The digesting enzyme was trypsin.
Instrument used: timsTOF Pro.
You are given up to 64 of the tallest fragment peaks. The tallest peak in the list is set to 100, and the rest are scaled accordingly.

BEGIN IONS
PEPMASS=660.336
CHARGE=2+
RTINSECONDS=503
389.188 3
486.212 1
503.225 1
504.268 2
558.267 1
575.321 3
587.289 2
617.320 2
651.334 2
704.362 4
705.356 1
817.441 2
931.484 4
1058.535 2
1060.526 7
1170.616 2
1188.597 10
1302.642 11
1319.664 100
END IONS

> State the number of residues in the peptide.
11 amino acid residues.

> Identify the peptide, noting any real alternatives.
MKENIEANKDK
Certainty: 99%
Runners-up: none

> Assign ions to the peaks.
* 389.19 = b3
* 503.23 = b4
* 504.27 = y4
* 575.32 = y5
* 587.29 = b10 2+
* 651.33 = p-H2O 2+
* 704.36 = y6
* 817.44 = y7
* 931.48 = y8
* 1058.54 = b9
* 1060.53 = y9
* 1170.62 = y10-H2O
* 1319.66 = p

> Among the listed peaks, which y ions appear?
y4, y5, y6, y7, y8 and y9.